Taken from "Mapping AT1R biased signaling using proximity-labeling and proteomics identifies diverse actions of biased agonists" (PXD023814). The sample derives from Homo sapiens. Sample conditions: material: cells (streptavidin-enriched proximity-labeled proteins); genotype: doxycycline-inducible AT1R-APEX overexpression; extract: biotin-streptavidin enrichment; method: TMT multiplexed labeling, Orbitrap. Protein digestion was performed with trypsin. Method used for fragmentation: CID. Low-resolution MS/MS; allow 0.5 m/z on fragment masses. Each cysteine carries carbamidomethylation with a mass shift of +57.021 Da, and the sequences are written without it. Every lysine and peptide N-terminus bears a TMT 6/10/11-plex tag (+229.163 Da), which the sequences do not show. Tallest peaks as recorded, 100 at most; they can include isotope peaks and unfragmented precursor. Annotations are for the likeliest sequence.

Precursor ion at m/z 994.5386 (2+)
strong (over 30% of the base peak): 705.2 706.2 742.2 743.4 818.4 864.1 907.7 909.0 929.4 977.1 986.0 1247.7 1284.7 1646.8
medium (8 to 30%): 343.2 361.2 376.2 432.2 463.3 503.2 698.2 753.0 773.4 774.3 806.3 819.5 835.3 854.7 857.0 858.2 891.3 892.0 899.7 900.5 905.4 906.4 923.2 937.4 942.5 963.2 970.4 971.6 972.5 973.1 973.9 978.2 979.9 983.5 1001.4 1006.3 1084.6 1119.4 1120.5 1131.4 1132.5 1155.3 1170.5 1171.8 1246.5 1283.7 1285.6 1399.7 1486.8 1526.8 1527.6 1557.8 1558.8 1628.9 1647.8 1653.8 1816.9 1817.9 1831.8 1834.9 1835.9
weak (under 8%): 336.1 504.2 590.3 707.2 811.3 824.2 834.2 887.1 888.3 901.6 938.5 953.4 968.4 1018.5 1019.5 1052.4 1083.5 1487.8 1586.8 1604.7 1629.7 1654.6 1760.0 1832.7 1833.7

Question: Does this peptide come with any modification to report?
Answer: None.

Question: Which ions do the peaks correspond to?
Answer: 742.2 [y7] | 970.4 [y9] | 1083.5 [y10] | 1170.5 [y11] | 1283.7 [y12] | 361.2 [b1] | 432.2 [b2] | 503.2 [b3] | 590.3 [b4] | 705.2 [b5] | 818.4 [b6] | 905.4 [b7] | 1018.5 [b8] | 1131.4 [b9] | 1246.5 [b10] | 953.4 [y9-NH3] | 1586.8 [b14-NH3] | 504.2 [b3 M+1] | 706.2 [b5 M+1] | 819.5 [b6 M+1] | 906.4 [b7 M+1]

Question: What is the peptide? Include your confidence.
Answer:
- MAASDISLLDAQSAPLR, 99%